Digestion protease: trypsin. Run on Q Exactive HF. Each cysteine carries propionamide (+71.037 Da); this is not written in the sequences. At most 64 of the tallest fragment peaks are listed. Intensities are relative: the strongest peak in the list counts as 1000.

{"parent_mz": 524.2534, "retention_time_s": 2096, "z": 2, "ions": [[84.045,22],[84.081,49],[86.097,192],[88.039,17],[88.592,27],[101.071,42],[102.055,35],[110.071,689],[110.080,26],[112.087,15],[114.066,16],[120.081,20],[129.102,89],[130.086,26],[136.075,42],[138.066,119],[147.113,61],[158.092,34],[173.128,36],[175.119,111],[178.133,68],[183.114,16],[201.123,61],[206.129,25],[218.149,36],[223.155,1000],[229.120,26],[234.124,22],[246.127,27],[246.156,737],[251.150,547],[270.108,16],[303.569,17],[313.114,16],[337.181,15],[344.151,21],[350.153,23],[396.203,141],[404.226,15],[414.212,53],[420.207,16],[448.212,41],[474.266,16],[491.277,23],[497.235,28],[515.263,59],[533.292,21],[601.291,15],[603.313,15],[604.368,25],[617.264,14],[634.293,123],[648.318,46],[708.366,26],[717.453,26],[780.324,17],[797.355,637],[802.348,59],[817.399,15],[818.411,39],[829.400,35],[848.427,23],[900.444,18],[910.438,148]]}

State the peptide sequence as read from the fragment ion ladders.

Neutral precursor mass: 1046.492 Da, from m/z 524.2534 at charge 2+.

Here is the y series, read from the C-terminus and starting from water plus a proton (19.018):
y1 175.119: +156.101 = R
y2 246.156: +71.037 = A
y4 448.212: +202.056 = perhaps D + S (order unknown)
y5 634.293: +186.081 = W
y6 797.355: +163.062 = Y
y7 910.438: +113.083 = L/I
The last y ion falls 137.06 short of MH+, which corresponds to H

The b ladder begins at 1.007 (a proton) and is read from the N-terminus:
b2 251.150: +250.143 = perhaps H + L/I (order unknown)
b3 414.212: +163.062 = Y
b ion 802.348: +388.136 = a stretch that the mass alone does not identify
Delta mass, final b ion to full peptide (MH+ minus water): 227.14 = perhaps A + R, or L/I + N, or Q + V (order unknown)

Sequence with mass gaps: HLYW{202.056}AR. I and L are not distinguished.

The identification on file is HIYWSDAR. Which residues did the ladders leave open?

- SD: calculated 202.059, observed 202.056
The whole peptide comes to 1046.493 Da, against 1046.492 measured.

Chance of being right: 0.99
Annotation:
- y1, 175.119
- y2, 246.156
- y4, 448.212
- y5, 634.293
- y6, 797.355
- y7, 910.438
- b2, 251.150
- b3, 414.212
- b6, 802.348
- y1-NH3, 158.092
- y3-NH3, 344.151
- y5-NH3, 617.264
- y6-NH3, 780.324
- b3-H2O, 396.203
- a2, 223.155
- Imm-L/I, 86.097
- Imm-D, 88.039
- Imm-H, 110.071
- Imm-R-NH3, 112.087
- Imm-Y, 136.075